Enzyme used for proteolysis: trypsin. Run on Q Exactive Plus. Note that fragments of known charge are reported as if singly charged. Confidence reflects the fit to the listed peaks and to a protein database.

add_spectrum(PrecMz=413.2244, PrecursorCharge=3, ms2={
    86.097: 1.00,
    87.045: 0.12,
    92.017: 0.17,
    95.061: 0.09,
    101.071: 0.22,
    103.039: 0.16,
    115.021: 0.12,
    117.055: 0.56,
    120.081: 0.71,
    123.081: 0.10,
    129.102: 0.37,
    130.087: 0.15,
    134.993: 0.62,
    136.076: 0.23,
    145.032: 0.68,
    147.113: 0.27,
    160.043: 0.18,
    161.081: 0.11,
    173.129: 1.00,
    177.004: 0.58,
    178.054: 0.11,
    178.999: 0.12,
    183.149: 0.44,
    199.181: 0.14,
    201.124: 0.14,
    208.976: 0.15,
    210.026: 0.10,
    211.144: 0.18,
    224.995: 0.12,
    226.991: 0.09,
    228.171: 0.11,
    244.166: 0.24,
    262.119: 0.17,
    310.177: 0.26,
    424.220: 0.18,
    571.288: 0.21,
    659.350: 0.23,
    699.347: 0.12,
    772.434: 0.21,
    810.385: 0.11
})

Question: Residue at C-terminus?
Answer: K, that is, lysine.

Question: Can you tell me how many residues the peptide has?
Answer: Residue count: 11.

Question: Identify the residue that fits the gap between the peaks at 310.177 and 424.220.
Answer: The spacing comes out at 114.043. That corresponds to asparagine (N), residue mass 114.043.

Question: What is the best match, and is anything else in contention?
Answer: {"SIPLQGAFNYK": 0.99}

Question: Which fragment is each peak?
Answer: 86.097 [imm L/I], 101.071 [imm Q], 120.081 [imm F], 129.102 [y1-H2O], 130.087 [y1-NH3], 136.076 [imm Y], 147.113 [y1], 173.129 [a2], 183.149 [internal IP-CO], 201.124 [b2], 211.144 [internal IP], 262.119 [internal FN], 310.177 [y2], 424.220 [y3], 571.288 [y4], 699.347 [y6], 810.385 [y7-NH3]

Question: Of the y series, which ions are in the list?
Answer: y1, y2, y3, y4 and y6.

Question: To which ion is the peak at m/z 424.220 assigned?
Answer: m/z 424.220 is due to y3, that is, the last 3 residues (NYK), charge 1+.